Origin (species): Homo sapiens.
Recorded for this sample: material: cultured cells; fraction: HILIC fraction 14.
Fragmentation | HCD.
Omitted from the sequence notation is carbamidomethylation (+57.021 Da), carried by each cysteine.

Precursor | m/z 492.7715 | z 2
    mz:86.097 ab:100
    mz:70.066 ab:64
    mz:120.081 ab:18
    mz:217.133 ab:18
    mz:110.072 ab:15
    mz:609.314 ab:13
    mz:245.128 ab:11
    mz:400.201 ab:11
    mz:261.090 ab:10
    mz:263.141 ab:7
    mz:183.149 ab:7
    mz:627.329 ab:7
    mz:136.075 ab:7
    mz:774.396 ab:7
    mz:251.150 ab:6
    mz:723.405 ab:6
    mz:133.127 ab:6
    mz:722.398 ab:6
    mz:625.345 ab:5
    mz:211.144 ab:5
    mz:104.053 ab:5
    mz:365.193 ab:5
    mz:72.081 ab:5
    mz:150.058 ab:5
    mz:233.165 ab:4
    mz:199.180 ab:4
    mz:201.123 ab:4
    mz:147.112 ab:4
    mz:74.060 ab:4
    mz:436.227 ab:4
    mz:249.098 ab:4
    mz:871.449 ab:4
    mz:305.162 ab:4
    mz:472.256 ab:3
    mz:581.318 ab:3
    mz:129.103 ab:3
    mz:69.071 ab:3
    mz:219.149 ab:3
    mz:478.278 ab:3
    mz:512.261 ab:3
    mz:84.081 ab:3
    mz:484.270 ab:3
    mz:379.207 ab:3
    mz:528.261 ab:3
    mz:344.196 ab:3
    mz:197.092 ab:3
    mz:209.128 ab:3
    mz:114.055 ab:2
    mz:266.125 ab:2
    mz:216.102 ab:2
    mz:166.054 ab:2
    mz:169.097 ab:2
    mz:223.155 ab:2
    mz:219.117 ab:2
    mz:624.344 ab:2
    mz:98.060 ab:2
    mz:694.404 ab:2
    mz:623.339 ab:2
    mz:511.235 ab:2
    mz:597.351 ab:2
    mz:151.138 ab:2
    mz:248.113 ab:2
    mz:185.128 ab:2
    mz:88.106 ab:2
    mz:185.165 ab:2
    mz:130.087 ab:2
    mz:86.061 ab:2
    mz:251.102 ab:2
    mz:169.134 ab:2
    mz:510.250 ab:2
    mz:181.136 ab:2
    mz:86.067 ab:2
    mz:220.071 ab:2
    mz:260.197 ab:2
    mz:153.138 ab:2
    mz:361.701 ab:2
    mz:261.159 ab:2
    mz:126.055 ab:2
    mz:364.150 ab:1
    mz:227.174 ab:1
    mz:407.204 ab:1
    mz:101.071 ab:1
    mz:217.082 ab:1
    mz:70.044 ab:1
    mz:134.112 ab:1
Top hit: IPFVQHLM
Chance of being right: 99%
Protein's organism: Homo sapiens
Explained peaks:
immonium L/I	86.097
immonium P	70.066
immonium F	120.081
int. PF-CO	217.133
immonium H	110.072
int. PFVQH	609.314
int. PF	245.128
y3+	400.201
y2+	263.141
a2+	183.149
y5+	627.329
y6+	774.396
int. HL	251.150
b6+	722.398
b2+	211.144
immonium M	104.053
int. VQH	365.193
immonium V	72.081
y1+	150.058
y7++	436.227
y7+	871.449
int. PFVQ	472.256
int. VQHL	478.278
int. FVQH	512.261
int. QHL	379.207
y4+	528.261
int. PFV	344.196
int. QH	266.125
int. HL-CO	223.155
a6+	694.404
y4-NH3+	511.235
y4-H2O+	510.250
b6++	361.701
immonium Q	101.071